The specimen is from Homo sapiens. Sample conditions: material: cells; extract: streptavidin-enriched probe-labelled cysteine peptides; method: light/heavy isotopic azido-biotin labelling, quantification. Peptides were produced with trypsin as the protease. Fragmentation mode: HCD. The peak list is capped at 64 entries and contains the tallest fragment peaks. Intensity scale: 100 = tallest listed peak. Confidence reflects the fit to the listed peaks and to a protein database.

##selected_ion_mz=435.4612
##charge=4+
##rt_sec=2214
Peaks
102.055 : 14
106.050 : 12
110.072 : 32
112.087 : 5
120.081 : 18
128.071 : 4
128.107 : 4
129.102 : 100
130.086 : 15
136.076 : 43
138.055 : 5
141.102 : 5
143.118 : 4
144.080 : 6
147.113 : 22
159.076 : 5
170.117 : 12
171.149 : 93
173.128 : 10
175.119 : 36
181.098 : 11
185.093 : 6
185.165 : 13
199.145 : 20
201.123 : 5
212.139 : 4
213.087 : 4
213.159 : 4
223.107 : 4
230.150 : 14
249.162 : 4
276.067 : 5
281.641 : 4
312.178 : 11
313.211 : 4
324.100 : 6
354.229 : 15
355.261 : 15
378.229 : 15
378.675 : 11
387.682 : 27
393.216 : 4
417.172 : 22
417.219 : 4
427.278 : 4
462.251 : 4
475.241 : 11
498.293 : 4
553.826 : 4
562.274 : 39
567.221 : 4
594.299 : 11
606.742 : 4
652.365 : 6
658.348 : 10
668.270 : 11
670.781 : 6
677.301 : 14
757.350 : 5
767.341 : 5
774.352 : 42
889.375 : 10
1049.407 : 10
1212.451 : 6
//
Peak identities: a2 (171.149), imm. Y (136.076), y6 (774.352), y4 (562.274), y1 (175.119), imm. H (110.072), y6²⁺ (387.682), b2 (199.145), y5 (677.301), internal TK (230.150), y3 (475.241), y6-H2O²⁺ (378.675), y2 (312.178), internal VT-CO (173.128), y7 (889.375), y8 (1049.407), internal YC[+57.0215] (324.100), internal DP-CO (185.093), y10²⁺ (670.781), internal VT (201.123), imm. R-NH3 (112.087), internal C[+57.0215]D (276.067), internal DP (213.087), y9²⁺ (606.742), internal KYC[+57.0215]D (567.221), internal TK-H2O (212.139), y4²⁺ (281.641), b7-NH3²⁺ (417.219), internal TKY (393.216)
Best match: VVVTKYC[+57.0215]DPDSYHR
Probability correct: 99%
PTMs: carbamidomethylation on C7 | Elemental formula: C76H115N21O24S | Monoisotopic mass: 1737.8145 Da | Explained intensity: 55% | Source protein: Splicing factor U2AF 65 kDa subunit (U2AF2, P26368) | Species: Homo sapiens | Precursor neutral mass: 1737.816 Da | Residues the ladder does not order: V3-T4